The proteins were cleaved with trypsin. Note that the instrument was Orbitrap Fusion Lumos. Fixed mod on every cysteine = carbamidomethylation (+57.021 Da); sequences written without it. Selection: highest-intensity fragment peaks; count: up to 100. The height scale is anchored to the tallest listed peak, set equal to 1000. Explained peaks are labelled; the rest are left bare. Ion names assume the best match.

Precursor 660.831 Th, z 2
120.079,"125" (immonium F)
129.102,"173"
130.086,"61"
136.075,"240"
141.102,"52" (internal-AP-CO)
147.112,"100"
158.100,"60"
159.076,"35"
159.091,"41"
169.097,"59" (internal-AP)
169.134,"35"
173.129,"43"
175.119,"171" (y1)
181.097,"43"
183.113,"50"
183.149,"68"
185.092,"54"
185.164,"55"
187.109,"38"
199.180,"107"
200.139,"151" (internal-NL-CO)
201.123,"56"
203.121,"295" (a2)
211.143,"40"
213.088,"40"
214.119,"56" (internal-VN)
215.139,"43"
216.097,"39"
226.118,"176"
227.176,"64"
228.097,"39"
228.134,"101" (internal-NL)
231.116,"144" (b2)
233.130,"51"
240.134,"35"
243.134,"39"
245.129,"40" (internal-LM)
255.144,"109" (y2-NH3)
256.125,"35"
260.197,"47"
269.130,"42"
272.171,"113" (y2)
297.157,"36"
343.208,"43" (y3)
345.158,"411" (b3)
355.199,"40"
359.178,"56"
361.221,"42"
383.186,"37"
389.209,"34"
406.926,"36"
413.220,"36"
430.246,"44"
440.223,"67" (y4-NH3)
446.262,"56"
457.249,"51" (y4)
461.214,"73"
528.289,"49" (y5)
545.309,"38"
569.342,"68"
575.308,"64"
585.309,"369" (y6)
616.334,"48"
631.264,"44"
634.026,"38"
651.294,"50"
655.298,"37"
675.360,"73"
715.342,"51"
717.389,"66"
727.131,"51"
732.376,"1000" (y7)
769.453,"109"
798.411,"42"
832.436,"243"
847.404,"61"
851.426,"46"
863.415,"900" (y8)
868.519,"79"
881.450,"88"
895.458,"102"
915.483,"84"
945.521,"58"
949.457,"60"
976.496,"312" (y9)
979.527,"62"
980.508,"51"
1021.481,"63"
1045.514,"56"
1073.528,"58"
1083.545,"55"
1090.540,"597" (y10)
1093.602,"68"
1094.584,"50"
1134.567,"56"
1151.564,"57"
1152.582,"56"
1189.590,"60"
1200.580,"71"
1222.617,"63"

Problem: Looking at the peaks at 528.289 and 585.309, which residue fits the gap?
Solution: Gap 57.020: glycine (G), residue mass 57.021.

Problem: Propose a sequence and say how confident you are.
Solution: MVNLMFGANAPR, probability 99%